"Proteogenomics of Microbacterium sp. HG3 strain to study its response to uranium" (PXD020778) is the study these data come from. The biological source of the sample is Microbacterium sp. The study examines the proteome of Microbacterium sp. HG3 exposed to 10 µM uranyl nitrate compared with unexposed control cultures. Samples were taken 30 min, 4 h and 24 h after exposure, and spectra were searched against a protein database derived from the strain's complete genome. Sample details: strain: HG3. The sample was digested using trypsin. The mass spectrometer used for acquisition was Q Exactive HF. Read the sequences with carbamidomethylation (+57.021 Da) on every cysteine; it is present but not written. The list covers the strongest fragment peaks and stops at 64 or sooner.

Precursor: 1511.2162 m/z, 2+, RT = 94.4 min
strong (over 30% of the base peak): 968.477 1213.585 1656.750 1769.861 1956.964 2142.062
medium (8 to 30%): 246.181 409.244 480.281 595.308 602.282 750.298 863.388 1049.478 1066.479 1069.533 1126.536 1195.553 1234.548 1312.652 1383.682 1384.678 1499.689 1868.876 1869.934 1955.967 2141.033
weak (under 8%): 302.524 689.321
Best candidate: FTSETDSINASVLGTDAVSGTPEFDAYVK, near certain
Molecular formula: C132H201N31O50
Error: +1.3 ppm
Cleavages seen: 14 of 28
Order not shown by the fragments: F1-I8, N9-A10, S11-V12, G14-D16, P22-F24, V28-K29
Peak annotations: 968.48: y8, 1213.59: y11, 1656.75: y16, 1769.86: y17, 1956.96: y19 isotope, 1955.97: y19, 1126.54: y10, 1384.68: y13 isotope, 480.28: y4, 1383.68: y13, 863.39: b8-H2O, 1312.65: y12, 595.31: y5, 1234.55: b12-H2O, 246.18: y2, 750.30: b7-H2O, 409.24: y3, 1066.48: b10, 1195.55: y11-H2O, 2141.03: y21, 1069.53: y9